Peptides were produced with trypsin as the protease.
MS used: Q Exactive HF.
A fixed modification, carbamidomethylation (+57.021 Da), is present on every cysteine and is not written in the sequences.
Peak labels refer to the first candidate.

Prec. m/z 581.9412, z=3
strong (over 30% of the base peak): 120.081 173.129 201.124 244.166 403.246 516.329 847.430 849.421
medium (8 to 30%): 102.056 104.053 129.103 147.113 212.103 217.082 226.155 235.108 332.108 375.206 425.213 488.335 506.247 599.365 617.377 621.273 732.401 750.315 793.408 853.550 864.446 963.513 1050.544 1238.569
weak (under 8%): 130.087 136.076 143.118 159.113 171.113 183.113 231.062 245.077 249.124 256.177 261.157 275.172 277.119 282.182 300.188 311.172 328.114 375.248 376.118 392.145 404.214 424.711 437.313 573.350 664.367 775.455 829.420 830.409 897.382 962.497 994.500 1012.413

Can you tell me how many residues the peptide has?
Its length is 14 residues.

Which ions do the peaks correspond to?
y1 at 147.113, y2 at 244.166, y3 at 375.206, y4 at 506.247, y5 at 621.273, y6 at 750.315, y7 at 897.382, y8 at 1012.413, b2 at 256.177, b3 at 403.246, b4 at 516.329, b5 at 617.377, b6 at 732.401, b7 at 847.430, b8 at 994.500, b10 at 1238.569, y1-18 at 129.103, y1-17 at 130.087, y2-18 at 226.155, b5-18 at 599.365, b5-18^2+ at 300.188, b7-18 at 829.420, b7-17 at 830.409, a3 at 375.248, a4 at 488.335, int. TD at 217.082, int. DN(deam) at 231.062, int. ED at 245.077, int. FE-28 at 249.124, int. FE at 277.119, int. TDN(deam) at 332.108, int. EDM at 376.118, int. N(deam)FE at 392.145, imm. E at 102.056, imm. M at 104.053, imm. F at 120.081

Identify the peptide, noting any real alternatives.
RVFITDN(deam)FEDMMPK [confident]

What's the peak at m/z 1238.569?
The ion observed at m/z 1238.569 is b10. It represents the first 10 residues (RVFITDNFED), charge 1+.